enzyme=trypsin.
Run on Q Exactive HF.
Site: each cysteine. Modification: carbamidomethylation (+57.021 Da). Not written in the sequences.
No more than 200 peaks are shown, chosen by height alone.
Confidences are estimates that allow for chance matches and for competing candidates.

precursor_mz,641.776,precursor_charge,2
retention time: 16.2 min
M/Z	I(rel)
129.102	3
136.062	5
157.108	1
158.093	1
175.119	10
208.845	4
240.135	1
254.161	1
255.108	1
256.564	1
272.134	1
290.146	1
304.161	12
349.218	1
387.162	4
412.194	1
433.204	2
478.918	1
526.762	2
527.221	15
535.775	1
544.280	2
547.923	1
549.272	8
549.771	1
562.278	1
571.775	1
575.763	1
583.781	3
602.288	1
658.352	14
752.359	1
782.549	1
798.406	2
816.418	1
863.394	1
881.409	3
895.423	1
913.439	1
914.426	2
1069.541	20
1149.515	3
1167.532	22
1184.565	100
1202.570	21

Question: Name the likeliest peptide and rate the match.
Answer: DRDAS(ph)PKEER
Estimated probability: 0.99

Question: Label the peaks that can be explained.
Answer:
175.119 y1
304.161 y2
433.204 y3
658.352 y5
272.134 b2
387.162 b3
157.108 y1-H2O
158.093 y1-NH3
798.406 y7-H3PO4
913.439 y8-H3PO4
1069.541 y9-H3PO4
1149.515 y9-H2O
255.108 b2-NH3
527.221 b5-H3PO4
881.409 b8-H3PO4

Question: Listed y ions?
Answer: y1, y2, y3 and y5.